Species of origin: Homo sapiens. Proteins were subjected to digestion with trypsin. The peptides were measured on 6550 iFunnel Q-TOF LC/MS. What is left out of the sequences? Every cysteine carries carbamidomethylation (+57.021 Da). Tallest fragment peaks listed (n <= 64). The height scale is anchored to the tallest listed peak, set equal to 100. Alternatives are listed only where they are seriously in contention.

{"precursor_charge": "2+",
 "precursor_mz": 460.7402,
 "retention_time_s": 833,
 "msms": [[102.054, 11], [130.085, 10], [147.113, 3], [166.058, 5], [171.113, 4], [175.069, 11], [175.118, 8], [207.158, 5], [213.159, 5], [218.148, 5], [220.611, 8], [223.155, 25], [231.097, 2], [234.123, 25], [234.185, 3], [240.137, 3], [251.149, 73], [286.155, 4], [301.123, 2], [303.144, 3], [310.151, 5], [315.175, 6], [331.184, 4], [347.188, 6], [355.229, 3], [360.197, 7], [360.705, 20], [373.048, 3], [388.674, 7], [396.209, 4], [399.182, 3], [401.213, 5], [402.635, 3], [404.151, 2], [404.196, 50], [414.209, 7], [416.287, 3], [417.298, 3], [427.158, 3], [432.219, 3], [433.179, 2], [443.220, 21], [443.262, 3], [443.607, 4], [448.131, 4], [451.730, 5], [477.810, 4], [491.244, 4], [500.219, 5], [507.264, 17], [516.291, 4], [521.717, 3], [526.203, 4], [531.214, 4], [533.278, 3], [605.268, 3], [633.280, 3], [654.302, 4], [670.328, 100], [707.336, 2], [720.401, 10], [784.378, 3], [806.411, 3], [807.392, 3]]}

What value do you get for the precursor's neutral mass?
Evaluating 2 × (m/z − 1.00728) gives 919.466 Da.

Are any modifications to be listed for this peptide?
Nope.

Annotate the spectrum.
175.118 is y(1), 360.197 is y(3), 507.264 is y(4), 670.328 is y(5), 807.392 is y(6), 404.196 is y(6)²⁺, 251.149 is b(2), 414.209 is b(3), 223.155 is a(2), 451.730 is p-H2O²⁺

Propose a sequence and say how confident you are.
LHYFNAR (prob. 98%)

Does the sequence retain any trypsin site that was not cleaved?
Missed sites: 0.